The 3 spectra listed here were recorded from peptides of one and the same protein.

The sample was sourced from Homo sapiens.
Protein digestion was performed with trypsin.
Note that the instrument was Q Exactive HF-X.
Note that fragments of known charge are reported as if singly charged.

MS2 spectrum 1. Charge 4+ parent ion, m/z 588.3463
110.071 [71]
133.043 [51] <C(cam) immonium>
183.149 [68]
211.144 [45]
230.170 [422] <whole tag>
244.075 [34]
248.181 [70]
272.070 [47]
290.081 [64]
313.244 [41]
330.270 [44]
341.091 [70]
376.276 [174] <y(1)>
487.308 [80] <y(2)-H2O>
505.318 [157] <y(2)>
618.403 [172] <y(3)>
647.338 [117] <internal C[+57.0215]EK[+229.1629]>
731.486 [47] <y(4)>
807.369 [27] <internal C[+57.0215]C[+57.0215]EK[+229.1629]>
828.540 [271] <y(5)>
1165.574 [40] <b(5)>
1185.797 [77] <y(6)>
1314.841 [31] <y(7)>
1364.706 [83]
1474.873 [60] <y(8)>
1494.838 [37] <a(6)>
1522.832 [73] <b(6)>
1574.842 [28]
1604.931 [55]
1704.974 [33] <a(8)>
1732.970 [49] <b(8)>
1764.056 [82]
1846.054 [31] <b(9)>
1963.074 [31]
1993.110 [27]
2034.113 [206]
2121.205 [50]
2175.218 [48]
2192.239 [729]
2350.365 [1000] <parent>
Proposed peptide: [+229.1629]-K[+229.1629]EC[+57.0215]C[+57.0215]EK[+229.1629]PLLEK[+229.1629] [0.99]

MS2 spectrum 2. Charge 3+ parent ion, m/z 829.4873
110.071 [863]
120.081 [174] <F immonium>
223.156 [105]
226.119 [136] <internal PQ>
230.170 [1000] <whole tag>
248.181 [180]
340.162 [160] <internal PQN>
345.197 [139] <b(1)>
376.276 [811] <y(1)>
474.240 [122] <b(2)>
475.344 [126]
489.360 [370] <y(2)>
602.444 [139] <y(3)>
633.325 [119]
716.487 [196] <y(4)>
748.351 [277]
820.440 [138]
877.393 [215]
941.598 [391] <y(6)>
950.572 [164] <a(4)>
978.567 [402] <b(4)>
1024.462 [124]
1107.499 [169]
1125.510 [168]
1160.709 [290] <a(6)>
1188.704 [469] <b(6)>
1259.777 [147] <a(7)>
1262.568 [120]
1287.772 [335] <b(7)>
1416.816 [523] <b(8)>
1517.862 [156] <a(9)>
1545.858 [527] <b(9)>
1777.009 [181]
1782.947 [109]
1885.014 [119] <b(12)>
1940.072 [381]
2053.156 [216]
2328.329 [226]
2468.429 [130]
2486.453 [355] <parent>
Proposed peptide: [+229.1629]-DEFK[+229.1629]PLVEEPQNLIK[+229.1629] [0.99]

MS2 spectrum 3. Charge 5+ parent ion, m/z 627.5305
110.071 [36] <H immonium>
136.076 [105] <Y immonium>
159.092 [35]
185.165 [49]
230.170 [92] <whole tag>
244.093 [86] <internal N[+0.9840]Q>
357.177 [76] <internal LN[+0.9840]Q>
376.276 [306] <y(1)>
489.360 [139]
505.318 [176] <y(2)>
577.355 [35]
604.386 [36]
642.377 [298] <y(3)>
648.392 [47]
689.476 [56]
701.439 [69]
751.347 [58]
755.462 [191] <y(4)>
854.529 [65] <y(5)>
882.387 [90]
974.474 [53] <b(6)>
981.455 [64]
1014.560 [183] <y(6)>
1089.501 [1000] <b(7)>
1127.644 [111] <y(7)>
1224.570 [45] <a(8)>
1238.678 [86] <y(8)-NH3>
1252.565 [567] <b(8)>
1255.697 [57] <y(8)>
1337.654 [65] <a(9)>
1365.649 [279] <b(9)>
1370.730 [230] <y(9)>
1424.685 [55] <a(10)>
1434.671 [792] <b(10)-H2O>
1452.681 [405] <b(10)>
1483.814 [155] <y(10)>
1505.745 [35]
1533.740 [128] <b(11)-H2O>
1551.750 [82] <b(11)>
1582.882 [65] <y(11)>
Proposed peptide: [+229.1629]-RMPC[+57.0215]AEDYLSVVLN[+0.9840]QLC[+57.0215]VLHEK[+229.1629] [0.98]

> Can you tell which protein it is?
Albumin (ALB, P02768).

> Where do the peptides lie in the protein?
KECCEKPLLEK (300-310), DEFKPLVEEPQNLIK (399-413), RMPCAEDYLSVVLNQLCVLHEK (469-490).

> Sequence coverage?
Sequence coverage is 8% (48 of 609 residues).